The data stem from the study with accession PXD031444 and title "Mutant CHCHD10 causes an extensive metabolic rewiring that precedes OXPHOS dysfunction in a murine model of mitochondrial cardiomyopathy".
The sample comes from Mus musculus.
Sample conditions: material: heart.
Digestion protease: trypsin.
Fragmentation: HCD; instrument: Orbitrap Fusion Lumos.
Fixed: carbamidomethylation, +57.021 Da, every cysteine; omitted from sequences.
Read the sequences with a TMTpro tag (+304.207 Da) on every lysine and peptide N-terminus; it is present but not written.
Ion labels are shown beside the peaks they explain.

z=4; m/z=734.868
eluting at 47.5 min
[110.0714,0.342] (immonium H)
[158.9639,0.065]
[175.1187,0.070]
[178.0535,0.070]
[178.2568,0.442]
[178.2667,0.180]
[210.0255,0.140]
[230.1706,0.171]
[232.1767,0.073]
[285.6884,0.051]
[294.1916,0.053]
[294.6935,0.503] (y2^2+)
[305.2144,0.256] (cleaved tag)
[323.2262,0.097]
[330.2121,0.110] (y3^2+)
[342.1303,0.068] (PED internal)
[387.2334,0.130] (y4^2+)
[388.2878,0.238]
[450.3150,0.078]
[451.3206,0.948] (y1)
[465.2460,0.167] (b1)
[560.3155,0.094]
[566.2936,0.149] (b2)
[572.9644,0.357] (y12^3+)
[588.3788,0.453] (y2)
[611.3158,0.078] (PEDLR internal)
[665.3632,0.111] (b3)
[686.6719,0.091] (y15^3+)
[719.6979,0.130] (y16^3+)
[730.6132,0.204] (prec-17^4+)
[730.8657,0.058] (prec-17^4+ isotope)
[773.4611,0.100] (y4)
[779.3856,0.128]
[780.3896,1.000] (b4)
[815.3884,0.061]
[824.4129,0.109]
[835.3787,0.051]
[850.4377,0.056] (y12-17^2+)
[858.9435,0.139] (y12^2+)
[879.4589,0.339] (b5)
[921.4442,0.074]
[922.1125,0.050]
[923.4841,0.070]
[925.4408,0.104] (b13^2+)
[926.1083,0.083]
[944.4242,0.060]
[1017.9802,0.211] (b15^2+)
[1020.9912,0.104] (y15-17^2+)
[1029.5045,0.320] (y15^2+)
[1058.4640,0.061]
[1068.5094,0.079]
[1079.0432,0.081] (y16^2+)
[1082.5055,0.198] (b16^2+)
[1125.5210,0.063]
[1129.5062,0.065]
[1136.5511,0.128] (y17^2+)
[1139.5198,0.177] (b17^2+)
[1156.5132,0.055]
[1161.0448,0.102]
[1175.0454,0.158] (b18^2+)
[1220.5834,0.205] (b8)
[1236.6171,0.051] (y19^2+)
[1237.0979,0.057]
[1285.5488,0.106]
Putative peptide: CTVDVPEDLREACANENAHK
Match probability: 99%
Matched intensity: 71%
Backbone bonds with an ion: 12 of 19
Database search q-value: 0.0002